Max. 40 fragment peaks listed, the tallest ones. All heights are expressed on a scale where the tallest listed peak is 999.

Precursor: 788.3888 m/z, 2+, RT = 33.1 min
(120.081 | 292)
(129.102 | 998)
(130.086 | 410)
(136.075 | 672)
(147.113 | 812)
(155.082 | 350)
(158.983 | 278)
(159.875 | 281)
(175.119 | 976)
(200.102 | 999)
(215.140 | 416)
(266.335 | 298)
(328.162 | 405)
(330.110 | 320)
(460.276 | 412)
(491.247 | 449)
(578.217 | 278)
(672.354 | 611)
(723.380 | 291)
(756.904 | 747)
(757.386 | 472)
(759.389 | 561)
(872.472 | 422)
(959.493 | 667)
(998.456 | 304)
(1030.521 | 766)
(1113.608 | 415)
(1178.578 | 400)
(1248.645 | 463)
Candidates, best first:
- AQQAM(ox)ASLSPDALEK	99%
Mods: oxidation on M5 | Elemental formula: C65H110N18O25S | Theoretical neutral mass: 1574.7610 Da | Explained intensity: 43% | Residues whose order the peaks leave open: A1-Q2, A4-A6, P10-D11, A12-E14
Ion assignments:
147.113 → y1
460.276 → y4
672.354 → y6
759.389 → y7
872.472 → y8
959.493 → y9
200.102 → b2
328.162 → b3
129.102 → y1-18
130.086 → y1-17

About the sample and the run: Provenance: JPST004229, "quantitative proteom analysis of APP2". Organism: Arabidopsis thaliana. Proteolytic enzyme: trypsin. How were the spectra acquired? On Orbitrap Exploris 480, using HCD.